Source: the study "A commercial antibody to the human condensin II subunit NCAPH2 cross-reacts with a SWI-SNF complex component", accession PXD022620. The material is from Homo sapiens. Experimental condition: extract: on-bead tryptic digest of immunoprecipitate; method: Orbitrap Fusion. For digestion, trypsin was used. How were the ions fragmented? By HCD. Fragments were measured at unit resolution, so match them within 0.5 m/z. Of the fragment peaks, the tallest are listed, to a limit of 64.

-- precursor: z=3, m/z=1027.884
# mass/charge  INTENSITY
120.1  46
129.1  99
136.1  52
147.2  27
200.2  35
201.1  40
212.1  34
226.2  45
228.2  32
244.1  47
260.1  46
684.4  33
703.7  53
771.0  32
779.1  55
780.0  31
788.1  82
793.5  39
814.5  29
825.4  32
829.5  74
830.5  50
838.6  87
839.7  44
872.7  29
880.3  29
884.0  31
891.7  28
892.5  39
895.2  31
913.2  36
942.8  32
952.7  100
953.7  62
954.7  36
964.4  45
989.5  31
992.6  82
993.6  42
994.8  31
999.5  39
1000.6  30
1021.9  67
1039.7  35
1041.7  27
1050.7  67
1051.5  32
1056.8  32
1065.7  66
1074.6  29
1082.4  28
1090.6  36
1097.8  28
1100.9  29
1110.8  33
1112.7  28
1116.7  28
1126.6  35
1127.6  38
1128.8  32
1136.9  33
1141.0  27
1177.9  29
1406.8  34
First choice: DLDELSRYPEDKITPEN(+0.98)LPQILLQLK
Match probability: 25%
Competing matches: DLDELSRYPEDKITPENLPQILLQ(+0.98)LK, probability 10%; other, probability 65%
The peaks do not settle the modification site.
Observed mass: 3080.630 Da
Ions assigned (top candidate): 147.2 [y1] | 260.1 [y2] | 952.7 [y8] | 1065.7 [y9] | 1406.8 [y12] | 829.5 [b7] | 992.6 [b8] | 788.1 [b13^2] | 838.6 [b14^2] | 1177.9 [b20^2] | 129.1 [y1-H2O] | 201.1 [a2] | 1021.9 [prec-H2O^3] | 136.1 [imm Y] | 830.5 [b7 13C] | 953.7 [y8 13C] | 993.6 [b8 13C]